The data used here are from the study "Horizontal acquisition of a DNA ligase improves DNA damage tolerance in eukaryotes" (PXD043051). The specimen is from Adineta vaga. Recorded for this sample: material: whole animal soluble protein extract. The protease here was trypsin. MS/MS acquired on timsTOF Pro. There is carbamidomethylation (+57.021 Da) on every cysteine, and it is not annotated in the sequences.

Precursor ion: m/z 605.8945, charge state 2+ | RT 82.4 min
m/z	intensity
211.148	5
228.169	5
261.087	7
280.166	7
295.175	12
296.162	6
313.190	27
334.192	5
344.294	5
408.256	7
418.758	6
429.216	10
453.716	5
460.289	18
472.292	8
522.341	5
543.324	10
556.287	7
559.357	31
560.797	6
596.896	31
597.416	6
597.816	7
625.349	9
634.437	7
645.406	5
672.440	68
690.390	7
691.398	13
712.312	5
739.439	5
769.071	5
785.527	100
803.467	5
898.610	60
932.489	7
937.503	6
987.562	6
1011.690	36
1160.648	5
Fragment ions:
| m/z | ion |
|---|---|
| 295.175 | b3-H2O+ |
| 296.162 | b3-NH3+ |
| 313.190 | b3+ |
| 408.256 | b4-H2O+ |
| 460.289 | y4+ |
| 559.357 | y5+ |
| 596.896 | precursor-H2O++ |
| 634.437 | b6-H2O+ |
| 672.440 | y6+ |
| 785.527 | y7+ |
| 898.610 | y8+ |
| 1011.690 | y9+ |
Top hit: QALILLVTALR
Certainty: 99%
Modified residues: none
Molecular formula: C56H103N15O14
Calculated monoisotopic mass: 1209.7809 Da
Precursor error: -5.3 ppm
Matched intensity: 69%
Bond coverage: 6 of 10
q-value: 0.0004
Precursor neutral mass: 1209.774 Da
Order not shown by the fragments: Q1-A2, T8-R11